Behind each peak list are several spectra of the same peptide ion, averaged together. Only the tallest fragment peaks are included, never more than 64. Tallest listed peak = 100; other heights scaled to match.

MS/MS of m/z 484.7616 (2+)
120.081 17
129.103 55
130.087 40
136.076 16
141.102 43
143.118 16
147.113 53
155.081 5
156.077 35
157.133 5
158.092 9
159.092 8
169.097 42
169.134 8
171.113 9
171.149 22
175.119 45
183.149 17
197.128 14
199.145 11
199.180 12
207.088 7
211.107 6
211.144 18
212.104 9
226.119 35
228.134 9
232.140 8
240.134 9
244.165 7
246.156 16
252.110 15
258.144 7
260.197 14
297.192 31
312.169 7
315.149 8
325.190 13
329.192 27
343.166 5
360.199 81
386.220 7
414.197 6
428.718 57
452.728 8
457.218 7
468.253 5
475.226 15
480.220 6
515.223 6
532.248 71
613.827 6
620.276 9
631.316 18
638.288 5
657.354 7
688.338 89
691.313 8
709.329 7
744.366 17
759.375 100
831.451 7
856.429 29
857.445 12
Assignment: HNLDASAIK
Confidence: 90%
Formula: C41H69N13O14; Theoretical neutral mass: 967.5087 Da; Share of listed intensity explained: 17%; Backbone bonds with an ion: 6 of 8; Residues the ladder does not order: L3-D4, A5-S6
Fragment annotation: 129.103 = y1-H2O | 130.087 = y1-NH3 | 147.113 = y1 | 252.110 = b2 | 260.197 = y2 | 480.220 = b4 | 620.276 = b6-H2O | 638.288 = b6 | 691.313 = b7-H2O | 709.329 = b7 | 831.451 = y8

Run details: The origin of the sample is Escherichia coli. MS/MS fragmentation: HCD.